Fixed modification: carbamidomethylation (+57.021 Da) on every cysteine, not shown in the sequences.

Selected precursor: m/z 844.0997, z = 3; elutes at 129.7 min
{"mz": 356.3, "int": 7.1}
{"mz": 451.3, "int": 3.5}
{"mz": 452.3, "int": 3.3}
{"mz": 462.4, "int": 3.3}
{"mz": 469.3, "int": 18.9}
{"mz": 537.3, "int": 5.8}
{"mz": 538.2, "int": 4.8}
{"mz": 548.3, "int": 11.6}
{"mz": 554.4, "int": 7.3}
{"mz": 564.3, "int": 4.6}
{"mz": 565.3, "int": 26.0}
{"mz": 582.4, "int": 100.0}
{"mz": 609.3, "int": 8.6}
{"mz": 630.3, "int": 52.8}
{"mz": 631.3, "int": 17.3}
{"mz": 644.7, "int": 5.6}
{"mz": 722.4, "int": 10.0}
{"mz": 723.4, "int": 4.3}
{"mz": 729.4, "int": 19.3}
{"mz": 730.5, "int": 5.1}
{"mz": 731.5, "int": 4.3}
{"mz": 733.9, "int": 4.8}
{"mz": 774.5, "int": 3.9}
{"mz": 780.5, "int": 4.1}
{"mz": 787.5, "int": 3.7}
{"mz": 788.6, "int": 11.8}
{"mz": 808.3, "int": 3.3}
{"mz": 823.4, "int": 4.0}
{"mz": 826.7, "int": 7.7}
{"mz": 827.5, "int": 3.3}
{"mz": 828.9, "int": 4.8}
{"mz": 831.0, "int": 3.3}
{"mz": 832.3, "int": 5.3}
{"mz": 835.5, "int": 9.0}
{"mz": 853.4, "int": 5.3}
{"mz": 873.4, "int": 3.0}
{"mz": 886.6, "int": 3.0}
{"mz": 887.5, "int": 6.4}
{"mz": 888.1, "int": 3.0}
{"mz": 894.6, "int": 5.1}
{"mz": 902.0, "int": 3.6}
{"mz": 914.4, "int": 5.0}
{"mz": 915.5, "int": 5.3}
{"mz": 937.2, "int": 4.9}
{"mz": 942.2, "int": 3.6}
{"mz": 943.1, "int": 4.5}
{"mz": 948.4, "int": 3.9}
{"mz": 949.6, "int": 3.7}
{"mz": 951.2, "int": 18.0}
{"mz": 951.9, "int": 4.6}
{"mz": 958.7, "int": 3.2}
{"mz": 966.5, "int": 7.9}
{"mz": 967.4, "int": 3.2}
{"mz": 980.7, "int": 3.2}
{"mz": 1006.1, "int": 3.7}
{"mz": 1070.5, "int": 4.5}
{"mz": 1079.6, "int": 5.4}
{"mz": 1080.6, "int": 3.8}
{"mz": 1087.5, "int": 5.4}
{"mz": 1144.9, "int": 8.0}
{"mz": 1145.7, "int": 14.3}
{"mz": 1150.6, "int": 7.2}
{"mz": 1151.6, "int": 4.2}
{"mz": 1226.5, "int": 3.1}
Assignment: AKPYD(me)GDLLLAECDILVPAASER - 0.15; alternatively AKPYDGD(me)LLLAECDILVPAASER - 0.10; alternatively AKPYDGDLLLAECD(me)ILVPAASER - 0.05
Same sequence; the site is what is uncertain.
Interpreted peaks (first sequence):
| m/z | ion |
|---|---|
| 462.4 | y4 |
| 630.3 | y6 |
| 729.4 | y7 |
| 828.9 | y15(2+) |
| 788.6 | b14(2+) |
| 951.2 | b17(2+) |
| 631.3 | y6 isotope |
| 730.5 | y7 isotope |

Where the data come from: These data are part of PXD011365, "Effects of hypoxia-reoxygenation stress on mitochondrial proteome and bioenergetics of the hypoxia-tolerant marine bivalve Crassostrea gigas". The biological source of the sample is Magallana gigas. Sample details: material: gill mitochondria; extract: phosphoprotein-enriched mitochondrial proteins. Proteolysis was carried out with trypsin. Fragmented using CID. Fragment tolerance: 0.5 m/z.